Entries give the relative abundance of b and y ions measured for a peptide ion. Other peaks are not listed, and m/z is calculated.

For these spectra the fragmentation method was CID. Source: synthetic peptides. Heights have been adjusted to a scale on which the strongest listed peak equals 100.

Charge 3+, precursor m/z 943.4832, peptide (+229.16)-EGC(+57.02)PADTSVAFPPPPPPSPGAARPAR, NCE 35
(285.677,5) y5++
(343.209,8) y3
(359.213,13) b1
(398.233,8) y8++
(416.234,10) b2
(441.749,10) y9++
(490.275,10) y10++
(499.310,10) y4
(538.802,23) y11++
(570.347,13) y5
(576.265,36) b3
(587.328,38) y12++
(635.854,87) y13++
(641.384,15) y6
(673.318,18) b4
(684.381,46) y14++
(698.406,10) y7
(732.907,100) y15++
(744.355,23) b5
(795.458,21) y8
(806.441,44) y16++
(841.960,28) y17++
(859.382,79) b6
(882.490,23) y9
(891.494,28) y18++
(935.010,5) y19++
(960.429,13) b7
(979.543,15) y10
(985.534,90) y20++
(1043.047,13) y21++
(1047.461,23) b8
(1076.596,15) y11
(1078.566,10) y22++
(1127.092,18) y23++
(1146.530,18) b9
(1173.649,26) y12
(1207.108,13) y24++
(1217.567,41) b10
(1235.618,28) y25++
(1243.620,21) b23++
(1270.702,18) y13
(1292.147,15) b24++
(1327.665,21) b25++
(1364.635,64) b11
(1367.754,23) y14
(1461.688,5) b12
(1464.807,21) y15
(1558.741,3) b13
(1655.794,5) b14

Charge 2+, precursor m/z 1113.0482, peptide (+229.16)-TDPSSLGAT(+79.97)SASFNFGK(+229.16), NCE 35
(331.218,7) b1
(376.276,25) y1
(433.297,15) y2
(446.245,100) b2
(543.298,4) b3
(580.366,12) y3
(630.330,8) b4
(634.300,2) y9++
(694.409,12) y4
(698.329,3) y11++
(717.362,14) b5
(754.871,11) y12++
(798.387,3) y13++
(830.446,20) b6
(841.477,20) y5
(887.467,13) b7
(890.429,11) y15++
(928.509,23) y6
(947.943,8) y16++
(958.504,16) b8
(999.546,22) y7
(1086.578,85) y8
(1139.518,3) b9
(1226.550,1) b10
(1267.592,5) y9
(1297.587,21) b11
(1338.629,4) y10
(1384.620,2) b12
(1395.651,13) y11
(1508.735,6) y12
(1531.688,2) b13
(1595.767,4) y13
(1645.731,3) b14
(1682.799,33) y14
(1779.852,46) y15
(1792.799,5) b15
(1849.821,7) b16

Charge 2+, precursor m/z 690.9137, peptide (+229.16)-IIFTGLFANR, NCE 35
(289.162,2) y2
(343.254,57) b1
(360.199,2) y3
(456.338,36) b2
(507.267,6) y4
(603.407,22) b3
(620.352,3) y5
(704.454,10) b4
(761.476,25) b5
(778.421,28) y7
(874.560,39) b6
(925.489,61) y8
(1021.628,24) b7
(1038.573,100) y9
(1092.666,12) b8
(1206.708,12) b9

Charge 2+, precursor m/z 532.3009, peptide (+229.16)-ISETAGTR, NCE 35
(175.119,25) y1
(253.140,1) y5++
(276.167,4) y2
(317.661,1) y6++
(333.188,6) y3
(343.254,46) b1
(361.177,1) y7++
(404.225,15) y4
(430.286,16) b2
(505.273,92) y5
(559.329,67) b3
(634.315,9) y6
(660.377,32) b4
(721.348,100) y7
(731.414,53) b5
(788.435,42) b6
(889.483,47) b7

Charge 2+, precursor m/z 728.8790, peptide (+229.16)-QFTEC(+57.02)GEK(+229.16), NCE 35
(358.229,59) b1
(376.276,47) y1
(476.734,1) y6++
(505.297,43) b2
(550.268,1) y7++
(562.340,39) y3
(606.345,27) b3
(722.370,17) y4
(735.387,34) b4
(851.413,33) y5
(895.418,16) b5
(952.461,68) y6
(1081.482,47) b7
(1099.529,100) y7

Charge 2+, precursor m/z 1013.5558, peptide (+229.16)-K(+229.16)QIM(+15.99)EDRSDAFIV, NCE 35
(789.422,100) b9++
(807.436,71) y7
(824.940,29) b10++
(898.474,57) b11++
(922.463,71) y8
(955.016,57) b12++
(1219.676,29) b6

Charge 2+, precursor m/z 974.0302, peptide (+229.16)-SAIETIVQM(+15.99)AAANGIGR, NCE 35
(501.323,4) b3
(630.366,11) b4
(658.363,4) y7
(729.400,7) y8
(731.414,7) b5
(844.498,11) b6
(943.566,100) b7
(1004.494,4) y10
(1071.625,4) b8
(1103.563,4) y11
(1317.694,7) y13
(1360.734,4) b11
(1446.737,4) y14

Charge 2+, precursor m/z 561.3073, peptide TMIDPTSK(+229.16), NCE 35
(233.095,28) b2
(331.208,36) y4++
(346.180,12) b3
(376.276,20) y1
(388.721,14) y5++
(445.263,22) y6++
(461.206,51) b4
(463.308,9) y2
(510.783,2) y7++
(659.307,3) b6
(661.408,100) y4
(746.339,7) b7
(776.435,49) y5
(889.519,24) y6

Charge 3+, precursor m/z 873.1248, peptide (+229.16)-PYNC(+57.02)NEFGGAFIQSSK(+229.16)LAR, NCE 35
(359.240,8) y3
(490.286,33) b2
(509.814,8) y7++
(566.356,8) y8++
(604.329,33) b3
(639.890,17) y9++
(675.409,17) y10++
(703.919,25) y11++
(716.498,17) y4
(732.430,33) y12++
(764.360,25) b4
(803.530,17) y5
(805.964,92) y13++
(878.403,17) b5
(890.562,33) y6
(927.507,17) y15++
(1007.445,100) b6
(1018.621,58) y7
(1064.544,42) y17++
(1130.067,25) b16++
(1131.705,42) y8
(1146.076,17) y18++
(1154.514,17) b7
(1186.609,33) b17++
(1211.535,8) b8
(1222.128,67) b18++
(1268.557,17) b9
(1278.773,25) y9
(1339.594,33) b10
(1463.853,17) y12
(1486.662,17) b11
(1610.922,8) y13

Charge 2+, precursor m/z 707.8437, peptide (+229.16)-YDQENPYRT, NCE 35
(276.167,2) y2
(393.234,11) b1
(508.260,100) b2
(536.283,17) y4
(636.319,14) b3
(648.315,60) b8++
(650.326,46) y5
(765.362,44) b4
(779.368,5) y6
(879.405,59) b5
(907.427,80) y7
(976.457,2) b6
(1022.454,13) y8
(1139.521,11) b7